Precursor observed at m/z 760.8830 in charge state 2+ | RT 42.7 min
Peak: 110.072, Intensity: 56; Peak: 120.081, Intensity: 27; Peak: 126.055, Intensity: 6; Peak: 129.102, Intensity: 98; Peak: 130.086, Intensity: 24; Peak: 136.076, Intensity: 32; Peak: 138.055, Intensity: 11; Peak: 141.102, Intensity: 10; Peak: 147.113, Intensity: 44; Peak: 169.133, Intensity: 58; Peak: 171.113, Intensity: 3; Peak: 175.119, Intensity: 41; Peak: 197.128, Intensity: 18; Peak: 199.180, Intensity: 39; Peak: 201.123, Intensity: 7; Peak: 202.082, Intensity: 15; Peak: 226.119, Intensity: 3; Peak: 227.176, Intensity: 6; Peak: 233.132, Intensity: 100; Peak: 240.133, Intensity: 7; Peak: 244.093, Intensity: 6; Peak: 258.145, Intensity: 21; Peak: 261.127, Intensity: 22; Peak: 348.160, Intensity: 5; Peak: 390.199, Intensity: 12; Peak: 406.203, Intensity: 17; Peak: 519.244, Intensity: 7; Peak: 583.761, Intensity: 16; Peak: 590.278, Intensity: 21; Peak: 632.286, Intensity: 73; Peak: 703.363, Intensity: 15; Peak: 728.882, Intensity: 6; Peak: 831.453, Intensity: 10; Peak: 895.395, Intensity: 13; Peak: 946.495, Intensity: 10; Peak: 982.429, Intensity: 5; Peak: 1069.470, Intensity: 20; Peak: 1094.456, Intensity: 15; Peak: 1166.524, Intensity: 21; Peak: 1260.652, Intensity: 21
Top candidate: M(ox)ISNLDKLAENEK
Confidence: 0.99
Runners-up: none
Chemical formula: C63H109N17O24S
Precursor error: -2.5 ppm
Share of listed intensity explained: 45%
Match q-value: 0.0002
Assignments: 233.132 [a2+], 129.102 [y1-H2O+], 147.113 [y1+], 130.086 [y1-NH3+], 261.127 [b2+], 590.278 [y5+], 1260.652 [y11+], 258.145 [y2-H2O+], 197.128 [b2-CH4SO+], 703.363 [y6+], 390.199 [y3+], 831.453 [y7+], 946.495 [y8+], 519.244 [y4+], 348.160 [b3+]

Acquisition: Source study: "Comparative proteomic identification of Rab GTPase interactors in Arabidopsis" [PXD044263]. Biological source: Arabidopsis thaliana. Sample details: strain: Col-0; material: roots; treatment: naphthyl acetic acid; dose: 5 µM; time: 3 days after treatment (17 days growth); medium: 0.3x Murashige and Skoog, 1% sucrose, liquid; extract: anti-GFP co-immunoprecipitation of crosslinked microsomes. Digestion was done with trypsin. Instrument = Q Exactive.